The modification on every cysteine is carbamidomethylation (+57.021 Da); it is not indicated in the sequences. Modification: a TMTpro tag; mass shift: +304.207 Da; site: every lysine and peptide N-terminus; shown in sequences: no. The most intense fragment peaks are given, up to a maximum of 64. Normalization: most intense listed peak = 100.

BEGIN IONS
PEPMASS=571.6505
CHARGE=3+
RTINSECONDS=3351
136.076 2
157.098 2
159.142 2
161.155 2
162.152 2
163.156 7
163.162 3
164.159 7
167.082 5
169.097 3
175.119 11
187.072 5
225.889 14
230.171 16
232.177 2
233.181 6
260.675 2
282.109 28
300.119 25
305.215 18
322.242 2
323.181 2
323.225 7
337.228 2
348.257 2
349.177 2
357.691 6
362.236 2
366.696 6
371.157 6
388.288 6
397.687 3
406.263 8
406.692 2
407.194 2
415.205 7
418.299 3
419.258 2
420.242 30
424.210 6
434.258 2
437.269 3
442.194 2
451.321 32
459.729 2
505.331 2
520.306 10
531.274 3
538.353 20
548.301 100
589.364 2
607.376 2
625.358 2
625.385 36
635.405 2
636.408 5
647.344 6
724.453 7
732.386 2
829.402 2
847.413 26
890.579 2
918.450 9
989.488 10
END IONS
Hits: {"DQPSDAAVSSK": "99%"}
Modifications: only the fixed ones
Calculated mass: 1711.9238 Da
Mass error: +3.4 ppm
Intensity explained: 67%
Cleavages seen: 9 of 10
Protein: Mitogen-activated protein kinase 9 (Mapk9, P49186)
Protein's organism: Rattus norvegicus
Peak assignments: internal-DA (187.07), y2-H2O++ (260.68), internal-PSD-H2O (282.11), internal-PSD (300.12), cleaved tag (305.22), internal-PSDA (371.16), b1+ (420.24), internal-PSDAA (442.19), y1+ (451.32), a2+ (520.31), b2-NH3+ (531.27), y2+ (538.35), b2+ (548.30), y3-H2O+ (607.38), y3+ (625.39), y4+ (724.45), b4+ (732.39), b5-H2O+ (829.40), b5+ (847.41), b6+ (918.45), b7+ (989.49)

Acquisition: Sample organism: Rattus norvegicus. The sample: material: whole brain. The digest was prepared with trypsin. For these measurements the instrument was Orbitrap Fusion and fragmentation was done by HCD.